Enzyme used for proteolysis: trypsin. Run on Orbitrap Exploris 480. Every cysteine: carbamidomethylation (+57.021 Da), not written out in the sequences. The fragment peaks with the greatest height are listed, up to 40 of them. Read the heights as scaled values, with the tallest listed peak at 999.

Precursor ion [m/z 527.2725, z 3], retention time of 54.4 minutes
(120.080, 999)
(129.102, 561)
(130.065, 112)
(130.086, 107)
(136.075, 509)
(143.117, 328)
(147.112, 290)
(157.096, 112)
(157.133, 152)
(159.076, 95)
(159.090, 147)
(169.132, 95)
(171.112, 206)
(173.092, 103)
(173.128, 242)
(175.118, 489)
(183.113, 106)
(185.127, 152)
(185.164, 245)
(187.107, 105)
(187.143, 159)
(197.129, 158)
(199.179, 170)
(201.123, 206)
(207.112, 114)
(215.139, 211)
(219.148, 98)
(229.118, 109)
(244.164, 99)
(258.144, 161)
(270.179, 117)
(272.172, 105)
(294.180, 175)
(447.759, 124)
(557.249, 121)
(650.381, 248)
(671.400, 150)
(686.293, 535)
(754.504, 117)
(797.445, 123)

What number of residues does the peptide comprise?
A total of 14 residues.

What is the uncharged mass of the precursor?
1578.796 Da, calculated as (m/z − 1.00728) × 3.

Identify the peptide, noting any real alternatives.
KPSEDEPFSGLVFK [near certain]

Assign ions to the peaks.
120.080,imm F
129.102,y1-H2O
686.293,b6
147.112,y1
650.381,y6
294.180,y2
258.144,internal-SGL
197.129,y3²⁺
447.759,y8²⁺
797.445,y7
557.249,b5
270.179,internal-GLV
157.096,b3²⁺
130.086,y1-NH3

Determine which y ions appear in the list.
y1, y2, y3, y6, y7 and y8.

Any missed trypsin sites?
Zero.

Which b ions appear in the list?
b3, b5 and b6.